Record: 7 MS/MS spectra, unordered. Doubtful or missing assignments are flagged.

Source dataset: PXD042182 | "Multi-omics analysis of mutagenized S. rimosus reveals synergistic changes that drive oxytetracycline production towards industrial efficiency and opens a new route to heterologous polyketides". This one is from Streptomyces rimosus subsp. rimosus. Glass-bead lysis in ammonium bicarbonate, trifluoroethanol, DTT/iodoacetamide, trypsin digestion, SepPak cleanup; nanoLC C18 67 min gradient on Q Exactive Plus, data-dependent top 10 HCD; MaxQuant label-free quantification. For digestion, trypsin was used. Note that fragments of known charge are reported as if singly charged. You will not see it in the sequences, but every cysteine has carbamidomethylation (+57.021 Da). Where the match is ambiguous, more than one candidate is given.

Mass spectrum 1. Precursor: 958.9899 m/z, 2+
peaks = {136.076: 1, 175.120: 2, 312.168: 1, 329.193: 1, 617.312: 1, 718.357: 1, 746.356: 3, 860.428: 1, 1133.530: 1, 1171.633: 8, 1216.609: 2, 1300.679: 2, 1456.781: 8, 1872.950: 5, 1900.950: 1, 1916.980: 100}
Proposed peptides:
- TMLDREPPLYVICPGR (fairly confident)
Chemical formula: C84H137N23O24S2
Calculated mass: 1915.9648 Da
Ion assignments: 1916.980 (p), 1171.633 (y10), 1456.781 (y12), 746.356 (b6), 175.120 (y1), 1300.679 (y11), 1216.609 (b10), 617.312 (b5), 718.357 (a6), 312.168 (y3-NH3), 136.076 (Y immonium), 329.193 (y3)

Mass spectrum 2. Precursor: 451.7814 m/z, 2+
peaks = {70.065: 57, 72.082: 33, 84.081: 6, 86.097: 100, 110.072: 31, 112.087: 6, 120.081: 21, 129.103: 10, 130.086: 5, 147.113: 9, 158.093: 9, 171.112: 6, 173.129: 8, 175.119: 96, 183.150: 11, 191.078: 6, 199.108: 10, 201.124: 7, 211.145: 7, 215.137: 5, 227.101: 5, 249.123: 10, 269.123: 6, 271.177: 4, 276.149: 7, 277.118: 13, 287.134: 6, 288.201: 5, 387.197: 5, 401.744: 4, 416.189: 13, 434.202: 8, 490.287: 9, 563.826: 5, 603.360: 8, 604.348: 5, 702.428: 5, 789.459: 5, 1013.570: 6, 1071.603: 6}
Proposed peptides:
- LSVITLEK (confident)
Chemical formula: C41H75N9O13
Calculated mass: 901.5484 Da
Ion assignments: 86.097 (L/I immonium), 72.082 (V immonium), 129.103 (y1-H2O), 490.287 (y4), 147.113 (y1), 173.129 (a2), 603.360 (y5), 276.149 (y2), 201.124 (b2), 84.081 (K-NH3 immonium), 130.086 (y1-NH3), 789.459 (y7), 702.428 (y6)

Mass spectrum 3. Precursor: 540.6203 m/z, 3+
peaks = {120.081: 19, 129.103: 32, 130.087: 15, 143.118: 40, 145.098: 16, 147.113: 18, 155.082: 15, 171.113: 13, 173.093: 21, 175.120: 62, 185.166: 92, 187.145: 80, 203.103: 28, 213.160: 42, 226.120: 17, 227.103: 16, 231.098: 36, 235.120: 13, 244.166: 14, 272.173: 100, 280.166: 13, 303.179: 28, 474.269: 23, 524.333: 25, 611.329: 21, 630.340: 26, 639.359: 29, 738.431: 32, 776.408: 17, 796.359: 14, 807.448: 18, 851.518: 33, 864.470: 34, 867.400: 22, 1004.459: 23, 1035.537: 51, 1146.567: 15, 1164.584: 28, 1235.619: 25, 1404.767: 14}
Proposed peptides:
- LVATAEGNGPVHALDR (confident)
Chemical formula: C69H114N22O23
Calculated mass: 1618.8427 Da
Ion assignments: 185.166 (a2), 175.120 (y1), 1035.537 (y10), 213.160 (b2), 864.470 (y8), 1164.584 (y11), 1235.619 (y12), 474.269 (y4), 611.329 (y5), 807.448 (y7), 1146.567 (y11-H2O)

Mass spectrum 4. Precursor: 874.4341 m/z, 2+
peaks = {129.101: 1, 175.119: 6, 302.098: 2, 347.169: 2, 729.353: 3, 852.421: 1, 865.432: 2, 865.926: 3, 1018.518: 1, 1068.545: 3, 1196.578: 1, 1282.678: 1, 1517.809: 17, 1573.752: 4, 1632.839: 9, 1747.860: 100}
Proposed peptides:
- DDAFTITVRPGVEGDR (fairly confident)
Chemical formula: C74H118N22O27
Calculated mass: 1746.8537 Da
Ion assignments: 1747.860 (p), 1517.809 (y14), 1632.839 (y15), 175.119 (y1), 1573.752 (b15), 729.353 (y7), 1068.545 (y10-NH3), 865.926 (p-NH3(2+)), 347.169 (y3), 865.432 (p-H2O(2+)), 302.098 (b3), 1282.678 (y12-NH3)

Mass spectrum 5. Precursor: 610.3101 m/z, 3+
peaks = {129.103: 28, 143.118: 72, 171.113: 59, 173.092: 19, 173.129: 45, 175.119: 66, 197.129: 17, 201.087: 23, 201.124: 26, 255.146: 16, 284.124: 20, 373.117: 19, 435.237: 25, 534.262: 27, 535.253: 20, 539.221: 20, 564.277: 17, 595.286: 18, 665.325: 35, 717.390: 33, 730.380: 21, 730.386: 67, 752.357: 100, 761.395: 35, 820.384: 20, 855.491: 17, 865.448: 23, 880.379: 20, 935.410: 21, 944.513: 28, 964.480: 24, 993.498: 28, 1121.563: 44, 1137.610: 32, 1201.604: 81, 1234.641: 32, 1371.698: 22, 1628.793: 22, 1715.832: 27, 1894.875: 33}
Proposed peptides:
- LSDAAHLQQISTEYPR (confident)
Chemical formula: C79H125N23O27
Calculated mass: 1827.9115 Da
Ion assignments: 752.357 (y6), 175.119 (y1), 173.129 (a2), 1121.563 (y9), 665.325 (y5), 1234.641 (y10), 993.498 (y8), 1715.832 (y15), 201.124 (b2), 435.237 (y3), 964.480 (b9), 865.448 (y7), 1371.698 (y11), 1628.793 (y14), 595.286 (b6), 564.277 (y4), 255.146 (y2-NH3)

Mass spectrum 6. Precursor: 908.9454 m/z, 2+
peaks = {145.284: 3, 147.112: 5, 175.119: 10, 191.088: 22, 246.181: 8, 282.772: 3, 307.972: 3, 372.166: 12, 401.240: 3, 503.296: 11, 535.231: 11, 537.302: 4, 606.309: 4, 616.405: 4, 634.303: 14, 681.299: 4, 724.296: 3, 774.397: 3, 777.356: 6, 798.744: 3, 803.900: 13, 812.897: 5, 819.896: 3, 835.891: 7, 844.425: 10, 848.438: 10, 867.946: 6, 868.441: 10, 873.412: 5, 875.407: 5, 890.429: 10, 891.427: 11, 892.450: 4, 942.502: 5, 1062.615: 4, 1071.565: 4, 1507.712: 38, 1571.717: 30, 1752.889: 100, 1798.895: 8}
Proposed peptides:
- KGVVTADRDEHM(ox)TDVK (tentative)
Ion assignments: 1507.712 (b14-CH4SO), 1571.717 (b14), 246.181 (y2), 835.891 (b15(2+)), 777.356 (b14-H2O(2+)), 875.407 (y7), 147.112 (y1), 942.502 (b9)

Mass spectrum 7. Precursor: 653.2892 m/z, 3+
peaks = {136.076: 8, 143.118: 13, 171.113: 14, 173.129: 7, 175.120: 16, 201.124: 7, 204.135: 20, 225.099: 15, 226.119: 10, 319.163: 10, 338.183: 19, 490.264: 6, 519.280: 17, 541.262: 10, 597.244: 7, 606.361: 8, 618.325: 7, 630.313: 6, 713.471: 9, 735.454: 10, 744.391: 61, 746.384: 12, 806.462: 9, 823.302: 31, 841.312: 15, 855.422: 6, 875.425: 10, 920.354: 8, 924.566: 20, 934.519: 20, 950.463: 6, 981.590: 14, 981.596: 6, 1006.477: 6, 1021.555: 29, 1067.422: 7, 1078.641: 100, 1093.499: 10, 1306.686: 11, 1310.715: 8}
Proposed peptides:
- EDGWHTDPFEPQTVDGK (fairly confident)
Chemical formula: C86H120N22O31
Calculated mass: 1956.8490 Da
Ion assignments: 744.391 (y7), 823.302 (b7-H2O), 204.135 (y2), 519.280 (y5), 841.312 (b7), 541.262 (int(PQTVD)), 319.163 (y3), 920.354 (b8-H2O), 1067.422 (b9-H2O), 855.422 (y8-H2O), 630.313 (y6-NH3)